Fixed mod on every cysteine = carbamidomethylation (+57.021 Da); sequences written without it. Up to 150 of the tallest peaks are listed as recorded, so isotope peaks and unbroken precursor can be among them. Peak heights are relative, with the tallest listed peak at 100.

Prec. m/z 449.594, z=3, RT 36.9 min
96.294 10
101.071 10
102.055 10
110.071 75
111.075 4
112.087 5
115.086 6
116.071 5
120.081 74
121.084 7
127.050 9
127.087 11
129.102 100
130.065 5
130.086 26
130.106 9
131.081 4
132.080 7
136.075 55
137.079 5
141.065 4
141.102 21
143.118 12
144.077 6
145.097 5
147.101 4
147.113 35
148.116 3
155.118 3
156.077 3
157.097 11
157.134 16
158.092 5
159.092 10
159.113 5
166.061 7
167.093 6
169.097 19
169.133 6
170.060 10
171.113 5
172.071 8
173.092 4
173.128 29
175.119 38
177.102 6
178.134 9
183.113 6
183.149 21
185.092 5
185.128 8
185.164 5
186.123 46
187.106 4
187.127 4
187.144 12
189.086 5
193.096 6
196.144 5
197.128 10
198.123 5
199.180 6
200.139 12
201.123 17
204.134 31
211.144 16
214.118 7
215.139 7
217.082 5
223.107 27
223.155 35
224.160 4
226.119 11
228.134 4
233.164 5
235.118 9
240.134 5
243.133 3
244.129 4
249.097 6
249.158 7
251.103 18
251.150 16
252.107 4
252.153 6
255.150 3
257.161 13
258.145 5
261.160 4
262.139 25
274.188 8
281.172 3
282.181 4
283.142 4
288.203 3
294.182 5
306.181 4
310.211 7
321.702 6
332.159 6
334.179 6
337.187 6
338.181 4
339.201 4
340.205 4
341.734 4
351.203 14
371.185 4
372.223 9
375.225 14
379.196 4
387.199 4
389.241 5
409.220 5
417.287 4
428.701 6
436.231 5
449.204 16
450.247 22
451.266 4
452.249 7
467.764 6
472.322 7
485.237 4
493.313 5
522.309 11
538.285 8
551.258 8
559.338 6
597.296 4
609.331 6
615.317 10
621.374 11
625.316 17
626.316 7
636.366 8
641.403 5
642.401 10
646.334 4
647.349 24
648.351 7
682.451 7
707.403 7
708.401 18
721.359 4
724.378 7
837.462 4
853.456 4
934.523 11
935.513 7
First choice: NVAKPLVSYIDK
Confidence: secure
Mods: none
Molecular formula: C62H103N15O18
Calculated monoisotopic mass: 1345.7606 Da
Explained intensity: 26%
Cleavages seen: 9 of 11
Protein: Glucose-1-phosphatase (agp, P19926)
Residues: 282-293
Organism: Escherichia coli
Fragment ions: 129.102 is y1-H2O | 136.075 is imm Y | 186.123 is a2 | 147.113 is y1 | 130.086 is y1-NH3 | 262.139 is y2 | 625.316 is y5 | 375.225 is y3 | 257.161 is a3 | 934.523 is y8 | 130.106 is y1-H2O 13C | 538.285 is y4 | 214.118 is b2 | 310.211 is int(PLV) | 626.316 is y5 13C | 724.378 is y6 | 467.764 is y8++ | 198.123 is b4-H2O++ | 137.079 is imm Y 13C | 187.127 is a2 13C | 244.129 is y2-H2O | 837.462 is y7 | 148.116 is y1 13C

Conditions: Sample: Escherichia coli. The sample was digested using trypsin. MS2 spectra: HCD, acquired on Q Exactive.